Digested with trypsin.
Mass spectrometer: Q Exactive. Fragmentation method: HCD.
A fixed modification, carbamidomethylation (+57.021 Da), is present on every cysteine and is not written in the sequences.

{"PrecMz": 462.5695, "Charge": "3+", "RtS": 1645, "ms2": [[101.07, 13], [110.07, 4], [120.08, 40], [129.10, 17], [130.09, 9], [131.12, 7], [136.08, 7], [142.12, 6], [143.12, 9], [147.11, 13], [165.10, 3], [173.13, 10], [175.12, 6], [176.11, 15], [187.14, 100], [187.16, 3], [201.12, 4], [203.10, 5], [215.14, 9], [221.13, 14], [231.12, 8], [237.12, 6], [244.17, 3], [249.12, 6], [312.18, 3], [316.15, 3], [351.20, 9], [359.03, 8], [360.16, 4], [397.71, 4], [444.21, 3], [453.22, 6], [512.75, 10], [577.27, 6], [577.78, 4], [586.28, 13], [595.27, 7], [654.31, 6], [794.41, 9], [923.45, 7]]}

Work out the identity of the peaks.
147.11 -> y1 +K | 351.20 -> y3 +GF | 176.11 -> y3 2+ | 595.27 -> y5 +ED | 794.41 -> y7 +AK | 397.71 -> y7 2+ | 923.45 -> y8 +E | 512.75 -> y9 2+ +T | 586.28 -> y10 2+ +F | 215.14 -> b2 +TI | 129.10 -> y1-H2O | 130.09 -> y1-NH3 | 577.27 -> y5-H2O | 453.22 -> y8-H2O 2+ | 577.78 -> y10-NH3 2+ | 187.14 -> a2 | 221.13 -> FT-CO internal | 231.12 -> FT-H2O internal | 249.12 -> FT internal | 444.21 -> AKED internal | 120.08 -> F immonium

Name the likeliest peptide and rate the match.
TIFTEAKEDGFK (firm, 99%)

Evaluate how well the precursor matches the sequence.
Taking 462.5698 as the calculated m/z, the error equals -0.6 ppm.

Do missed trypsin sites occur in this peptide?
1, namely after K7.

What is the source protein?
Albumin 1 (alb1, P21848), residues 27 to 38; it is shared, with other genes numbering 1.

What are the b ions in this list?
b2.